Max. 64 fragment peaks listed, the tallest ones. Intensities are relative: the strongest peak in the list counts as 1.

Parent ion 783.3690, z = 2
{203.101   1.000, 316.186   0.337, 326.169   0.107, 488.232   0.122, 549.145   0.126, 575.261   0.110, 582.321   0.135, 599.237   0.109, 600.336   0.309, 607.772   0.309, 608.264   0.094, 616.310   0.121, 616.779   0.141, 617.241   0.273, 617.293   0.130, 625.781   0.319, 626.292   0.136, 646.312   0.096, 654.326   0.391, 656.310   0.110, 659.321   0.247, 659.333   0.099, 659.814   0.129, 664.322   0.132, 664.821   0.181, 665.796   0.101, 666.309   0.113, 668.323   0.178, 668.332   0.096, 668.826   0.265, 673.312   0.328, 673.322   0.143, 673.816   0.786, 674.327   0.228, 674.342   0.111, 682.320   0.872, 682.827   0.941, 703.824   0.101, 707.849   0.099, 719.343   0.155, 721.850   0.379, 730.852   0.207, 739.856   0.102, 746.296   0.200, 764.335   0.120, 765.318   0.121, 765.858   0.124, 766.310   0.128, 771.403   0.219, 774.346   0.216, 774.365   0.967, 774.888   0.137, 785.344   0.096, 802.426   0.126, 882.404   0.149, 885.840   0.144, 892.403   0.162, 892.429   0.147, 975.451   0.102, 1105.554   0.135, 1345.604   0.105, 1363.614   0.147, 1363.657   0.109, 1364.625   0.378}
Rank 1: EEKDDFKQETLPS
Estimated confidence: 99%
PTMs: none
Calculated mass: 1564.7257 Da
Matched intensity: 54%
Bond coverage: 8 of 12
Protein match: Osteopontin (Spp1, P10923)
Species: Mus musculus
Measured neutral mass: 1564.723 Da
Peak identities: 203.101 -> y2; 316.186 -> y3; 674.342 -> y6; 802.426 -> y7; 654.326 -> y11²⁺; 617.241 -> b5; 892.403 -> b7; 575.261 -> b9²⁺; 625.781 -> b10²⁺; 1363.657 -> b11; 682.320 -> b11²⁺; 730.852 -> b12²⁺; 599.237 -> b5-H2O; 746.296 -> b6-H2O; 616.779 -> b10-H2O²⁺; 1345.604 -> b11-H2O; 673.322 -> b11-H2O²⁺; 673.816 -> b11-NH3²⁺; 721.850 -> b12-H2O²⁺; 774.365 -> precursor-H2O²⁺; 682.827 -> b11²⁺ M+1

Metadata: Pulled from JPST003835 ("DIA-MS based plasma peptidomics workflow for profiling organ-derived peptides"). The sample originates from Mus musculus. The sample: material: plasma; extract: endogenous peptide extract. The peptides were analyzed without enzymatic digestion. Run on timsTOF HT.